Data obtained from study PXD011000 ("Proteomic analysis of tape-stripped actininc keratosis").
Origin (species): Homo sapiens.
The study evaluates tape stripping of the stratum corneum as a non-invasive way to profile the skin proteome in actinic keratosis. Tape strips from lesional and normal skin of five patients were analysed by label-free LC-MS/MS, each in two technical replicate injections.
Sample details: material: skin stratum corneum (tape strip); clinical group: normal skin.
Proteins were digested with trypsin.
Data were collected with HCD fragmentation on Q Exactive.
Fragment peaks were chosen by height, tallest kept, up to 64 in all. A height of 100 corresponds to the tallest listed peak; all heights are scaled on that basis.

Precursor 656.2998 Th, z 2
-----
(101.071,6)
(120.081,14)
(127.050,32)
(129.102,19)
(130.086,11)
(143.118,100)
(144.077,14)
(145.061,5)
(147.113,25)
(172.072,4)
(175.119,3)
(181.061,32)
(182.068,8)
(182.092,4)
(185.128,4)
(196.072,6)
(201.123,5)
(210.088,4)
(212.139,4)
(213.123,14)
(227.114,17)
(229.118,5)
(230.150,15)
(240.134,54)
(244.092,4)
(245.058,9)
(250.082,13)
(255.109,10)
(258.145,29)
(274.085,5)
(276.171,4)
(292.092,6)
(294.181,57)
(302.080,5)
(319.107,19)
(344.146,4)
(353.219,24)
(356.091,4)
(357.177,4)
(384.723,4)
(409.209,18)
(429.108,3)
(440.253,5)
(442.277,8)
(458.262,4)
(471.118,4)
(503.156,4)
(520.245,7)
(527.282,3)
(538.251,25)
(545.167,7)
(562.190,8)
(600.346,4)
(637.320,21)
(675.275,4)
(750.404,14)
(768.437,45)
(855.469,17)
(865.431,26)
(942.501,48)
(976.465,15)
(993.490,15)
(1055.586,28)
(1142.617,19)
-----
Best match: (cam)-NM(ox)QDLVEDFK
Probability correct: 0.85
Close rivals: none in contention
Monoisotopic mass: 1310.5813 Da | Error: +2.9 ppm | Backbone bonds with an ion: 9 of 9 | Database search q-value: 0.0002 | Protein's organism: Homo sapiens | Measured neutral mass: 1310.585 Da
Peak annotations: 101.071 (imm(Q)), 120.081 (imm(F)), 129.102 (y1-H2O), 130.086 (y1-NH3), 144.077 (a1), 147.113 (y1), 172.072 (b1), 255.109 (b2-CH4SO), 276.171 (y2-H2O), 294.181 (y2), 302.080 (b2-NH3), 319.107 (b2), 344.146 (int VED), 357.177 (int QDL), 409.209 (y3), 520.245 (y4-H2O), 538.251 (y4), 545.167 (b4-NH3), 562.190 (b4), 637.320 (y5), 675.275 (b5), 750.404 (y6), 865.431 (y7), 976.465 (y8-NH3), 993.490 (y8)